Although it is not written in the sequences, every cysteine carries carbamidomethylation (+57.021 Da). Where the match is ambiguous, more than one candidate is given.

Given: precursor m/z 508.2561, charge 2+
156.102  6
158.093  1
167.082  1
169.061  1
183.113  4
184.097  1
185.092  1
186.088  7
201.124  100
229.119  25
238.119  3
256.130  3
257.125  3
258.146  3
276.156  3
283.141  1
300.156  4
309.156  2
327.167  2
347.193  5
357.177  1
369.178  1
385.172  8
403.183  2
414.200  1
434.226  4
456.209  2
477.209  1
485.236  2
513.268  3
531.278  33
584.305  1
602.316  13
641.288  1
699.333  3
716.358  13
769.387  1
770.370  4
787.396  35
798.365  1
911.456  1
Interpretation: DIANAPSAEK
Posterior probability: 99%
Modifications: none | Elemental formula: C42H70N12O17 | Precursor mass error: -0.5 ppm | Matched intensity: 92% | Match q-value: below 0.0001 | Protein: Dihydrolipoyllysine-residue succinyltransferase component of 2-oxoglutarate dehydrogenase complex (sucB, Q5LXC8) | Residues: 202-211 | Precursor neutral mass: 1014.498 Da | Order not fixed by the main ion series: D1-I2, E9-K10
Matched peaks:
* 158.093 = int AN-CO
* 167.082 = int PS-H2O
* 185.092 = int PS
* 186.088 = int AN
* 201.124 = a2
* 229.119 = b2
* 238.119 = int APS-H2O
* 256.130 = int APS
* 257.125 = int ANA
* 258.146 = y2-H2O
* 276.156 = y2
* 283.141 = int NAP
* 300.156 = b3
* 327.167 = int APSA
* 347.193 = y3
* 385.172 = int PSAE
* 414.200 = b4
* 434.226 = y4
* 485.236 = b5
* 513.268 = y5-H2O
* 531.278 = y5
* 584.305 = y6-H2O
* 602.316 = y6
* 699.333 = y7-NH3
* 716.358 = y7
* 769.387 = y8-H2O
* 770.370 = y8-NH3
* 787.396 = y8

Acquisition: Organisms in this study: Alteromonas macleodii and Ruegeria pomeroyi DSS-3. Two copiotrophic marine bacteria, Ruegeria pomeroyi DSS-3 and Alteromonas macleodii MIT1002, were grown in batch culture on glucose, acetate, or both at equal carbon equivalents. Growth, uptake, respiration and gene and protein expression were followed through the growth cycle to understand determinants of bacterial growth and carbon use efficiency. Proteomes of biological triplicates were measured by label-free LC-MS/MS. Sample conditions: strain: DSS-3; material: cells; medium: acetate. For digestion, trypsin was used. The spectra were recorded on Orbitrap Fusion.